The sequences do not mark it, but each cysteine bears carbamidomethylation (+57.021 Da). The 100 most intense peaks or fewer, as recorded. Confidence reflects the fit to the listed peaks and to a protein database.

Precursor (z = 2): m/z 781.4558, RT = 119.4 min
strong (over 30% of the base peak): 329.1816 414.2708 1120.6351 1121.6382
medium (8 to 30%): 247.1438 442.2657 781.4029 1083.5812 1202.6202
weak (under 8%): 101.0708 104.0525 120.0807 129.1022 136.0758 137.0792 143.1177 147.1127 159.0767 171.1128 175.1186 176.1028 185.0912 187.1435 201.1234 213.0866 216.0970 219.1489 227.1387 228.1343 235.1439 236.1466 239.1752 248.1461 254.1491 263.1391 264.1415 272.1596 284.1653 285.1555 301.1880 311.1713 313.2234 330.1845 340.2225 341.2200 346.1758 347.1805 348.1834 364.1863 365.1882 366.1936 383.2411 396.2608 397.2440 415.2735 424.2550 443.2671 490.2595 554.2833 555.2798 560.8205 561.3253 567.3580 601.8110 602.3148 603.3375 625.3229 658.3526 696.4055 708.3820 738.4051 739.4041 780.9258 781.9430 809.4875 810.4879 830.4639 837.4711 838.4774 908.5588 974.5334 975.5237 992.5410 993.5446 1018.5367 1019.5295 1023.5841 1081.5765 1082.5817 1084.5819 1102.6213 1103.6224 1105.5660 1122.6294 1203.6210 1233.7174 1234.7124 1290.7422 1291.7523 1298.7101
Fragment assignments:
y1 147.1127
y3 383.2411
y5 567.3580
y6 696.4055
y7 809.4875
y8 908.5588
y9 1023.5841
y10 1120.6351
y10 2+ 560.8205
y11 1233.7174
y12 1290.7422
b2 159.0767
b3 272.1596
b4 329.1816
b5 442.2657
y1-H2O 129.1022
y10-H2O 1102.6213
b3-H2O 254.1491
b4-H2O 311.1713
b5-H2O 424.2550
a4 301.1880
a5 414.2708
internal GL-CO 143.1177
internal GL 171.1128
internal PD-CO 185.0912
internal PD 213.0866
internal GLG 228.1343
internal GLGI 341.2200
internal PDVLE 554.2833
internal PDVLEA 625.3229
b4 iso1 330.1845
a5 iso1 415.2735
b5 iso1 443.2671
y10 2+ iso1 561.3253
y7 iso1 810.4879
y10-H2O iso1 1103.6224
y10 iso1 1121.6382
y11 iso1 1234.7124
y12 iso1 1291.7523
Sequences that fit:
* TGLGIPDVLEAIVHK 90%
Formula: C71H120N18O21
Theoretical neutral mass: 1560.8875 Da
Share of listed intensity explained: 62%
Cleavages seen: 11 of 14
Residues whose order the peaks leave open: T1-G2, A11-I12, V13-H14
Apparently also in the isolation window: FVIPSGMNLISIDR/2 at m/z 781.43, with y1 175.1186, b2 247.1438, y4 490.2595, y9 1018.5367, y10 1105.5660, y11 1202.6202

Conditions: Protease used: trypsin. Instrument: Orbitrap Exploris 480; fragmentation: HCD.